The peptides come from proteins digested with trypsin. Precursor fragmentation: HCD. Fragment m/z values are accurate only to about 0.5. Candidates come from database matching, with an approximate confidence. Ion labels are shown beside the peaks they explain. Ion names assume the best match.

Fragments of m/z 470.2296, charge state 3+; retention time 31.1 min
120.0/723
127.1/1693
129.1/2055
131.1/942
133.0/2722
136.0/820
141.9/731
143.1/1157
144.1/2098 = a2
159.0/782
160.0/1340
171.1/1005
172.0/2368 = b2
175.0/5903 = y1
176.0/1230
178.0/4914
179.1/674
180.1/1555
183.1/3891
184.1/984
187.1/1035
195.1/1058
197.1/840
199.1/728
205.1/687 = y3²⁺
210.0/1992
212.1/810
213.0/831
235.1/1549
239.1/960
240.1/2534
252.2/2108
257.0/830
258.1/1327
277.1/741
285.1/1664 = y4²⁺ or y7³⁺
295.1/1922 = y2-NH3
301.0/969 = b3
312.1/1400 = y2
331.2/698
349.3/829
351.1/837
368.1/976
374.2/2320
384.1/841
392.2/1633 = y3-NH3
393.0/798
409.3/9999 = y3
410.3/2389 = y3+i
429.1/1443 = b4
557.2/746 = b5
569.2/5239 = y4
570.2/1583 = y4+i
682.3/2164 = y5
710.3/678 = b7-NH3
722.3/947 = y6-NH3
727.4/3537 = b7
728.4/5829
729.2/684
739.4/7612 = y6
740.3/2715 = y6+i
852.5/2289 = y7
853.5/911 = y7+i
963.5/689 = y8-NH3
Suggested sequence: [Carbamidomethyl]-GGEQQLGLC[Carbamidomethyl]PHR, probability 75%
Observed mass: 1407.667 Da